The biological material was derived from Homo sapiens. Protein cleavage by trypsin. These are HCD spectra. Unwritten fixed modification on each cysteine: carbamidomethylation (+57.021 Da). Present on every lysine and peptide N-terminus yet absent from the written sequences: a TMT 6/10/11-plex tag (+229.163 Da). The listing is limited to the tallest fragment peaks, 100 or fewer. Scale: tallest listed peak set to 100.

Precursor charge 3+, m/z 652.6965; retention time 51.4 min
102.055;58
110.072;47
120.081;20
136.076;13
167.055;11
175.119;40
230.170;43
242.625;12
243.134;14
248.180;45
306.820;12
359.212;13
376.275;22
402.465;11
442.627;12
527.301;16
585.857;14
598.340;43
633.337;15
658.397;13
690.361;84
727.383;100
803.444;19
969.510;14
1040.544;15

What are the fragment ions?
imm. E 102.06; y1 175.12; tag ion 230.17; internal EI 243.13; b1 359.21; b3 527.30; b4 598.34; y5 633.34; y6 690.36; b5 727.38; y7 803.44; b7 969.51; b8 1040.54

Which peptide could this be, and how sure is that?
EPAAEIEALLGMDLVR
Match probability: 0.99

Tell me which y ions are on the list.
y1, y5, y6 and y7.

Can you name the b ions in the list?
b1, b3, b4, b5, b7 and b8.

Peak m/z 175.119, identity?
m/z 175.119 is labelled y1, which refers to the last residue (R), charge 1+.

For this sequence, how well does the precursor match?
A theoretical m/z of 652.6940 puts the error at +3.9 ppm.